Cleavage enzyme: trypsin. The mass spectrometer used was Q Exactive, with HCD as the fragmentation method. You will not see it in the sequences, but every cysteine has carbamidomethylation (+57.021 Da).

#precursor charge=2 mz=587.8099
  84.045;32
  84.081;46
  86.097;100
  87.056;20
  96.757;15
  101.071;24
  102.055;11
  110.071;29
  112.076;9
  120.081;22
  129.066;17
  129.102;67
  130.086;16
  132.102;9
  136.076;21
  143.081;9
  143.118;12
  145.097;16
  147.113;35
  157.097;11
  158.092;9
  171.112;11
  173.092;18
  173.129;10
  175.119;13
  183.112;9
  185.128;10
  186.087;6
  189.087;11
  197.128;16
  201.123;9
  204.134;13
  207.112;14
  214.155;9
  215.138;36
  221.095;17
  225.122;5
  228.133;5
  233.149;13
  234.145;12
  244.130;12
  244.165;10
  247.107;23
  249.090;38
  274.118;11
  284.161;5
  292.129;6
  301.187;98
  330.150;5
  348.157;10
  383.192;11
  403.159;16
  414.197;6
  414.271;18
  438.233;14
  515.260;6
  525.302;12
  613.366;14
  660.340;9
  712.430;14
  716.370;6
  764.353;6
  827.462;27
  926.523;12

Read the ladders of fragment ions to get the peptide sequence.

The precursor has m/z 587.8099 and charge 2+, which gives a neutral mass of 1173.605 Da.

With water plus a proton (19.018) as the starting point, the y ladder from the C-terminus reads:
y1 147.113: +128.095 = K
y2 204.134: +57.021 = G
y3 301.187: +97.053 = P
y4 414.271: +113.084 = L/I
y6 613.366: +199.095 = possibly A + Q
y7 712.430: +99.064 = V
y8 827.462: +115.032 = D
y9 926.523: +99.061 = V
Step from the last y ion to MH+: 248.09 = possibly M(+15.99) + T

b series | from N-terminus | start H+ (1.007):
b2 249.090: +248.083 = possibly M(+15.99) + T
b3 348.157: +99.067 = V

That gives <248.083>VDV<199.095>LPGK; these steps do not settle the rest. Leu and Ile weigh the same, so both are written L.

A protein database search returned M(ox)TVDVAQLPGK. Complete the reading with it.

248.083 = M(ox)T (calculated 248.083)
199.095 = AQ (calculated 199.096)
Whole peptide: calculated 1173.606 Da, measured 1173.605.

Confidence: 99%
Assignments: imm. Q-NH3 = 84.045 | imm. K-NH3 = 84.081 | imm. L/I = 86.097 | imm. Q = 101.071 | y1-H2O = 129.102 | y1-NH3 = 130.086 | y1 = 147.113 | y2 = 204.134 | a2 = 221.095 | b2 = 249.090 | y3-NH3 = 284.161 | y3 = 301.187 | b3-H2O = 330.150 | b3 = 348.157 | internal DVAQ = 414.197 | y4 = 414.271 | y5-NH3 = 525.302 | y6 = 613.366 | y7 = 712.430 | y8 = 827.462 | y9 = 926.523